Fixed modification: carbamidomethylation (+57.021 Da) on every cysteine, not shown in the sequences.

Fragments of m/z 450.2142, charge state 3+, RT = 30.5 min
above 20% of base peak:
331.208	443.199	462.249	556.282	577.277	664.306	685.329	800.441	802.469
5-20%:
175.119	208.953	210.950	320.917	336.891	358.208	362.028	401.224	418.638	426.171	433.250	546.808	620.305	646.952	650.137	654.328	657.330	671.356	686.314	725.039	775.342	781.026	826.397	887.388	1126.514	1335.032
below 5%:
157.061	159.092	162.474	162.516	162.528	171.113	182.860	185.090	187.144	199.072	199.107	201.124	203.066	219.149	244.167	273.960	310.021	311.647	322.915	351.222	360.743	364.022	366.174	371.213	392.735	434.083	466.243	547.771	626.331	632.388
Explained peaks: 175.119 y1, 331.208 y3, 462.249 y4, 577.277 y5, 664.306 y6, 443.199 b4, 556.282 b5, 685.329 b6, 887.388 b8, 775.342 y7-H2O, 426.171 b4-NH3, 657.330 a6, 203.066 internal SD
Likeliest peptide: NRGDLESDMGVR (99%)
Mass error: +0.5 ppm | Matched intensity: 58%

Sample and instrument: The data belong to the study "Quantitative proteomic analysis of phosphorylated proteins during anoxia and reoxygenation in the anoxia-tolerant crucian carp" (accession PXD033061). This one is from Carassius carassius. Experimental condition: material: brain; extract: phosphopeptides (TiO2 enrichment). Protein cleavage by trypsin. Measurements were performed with Q Exactive as the instrument.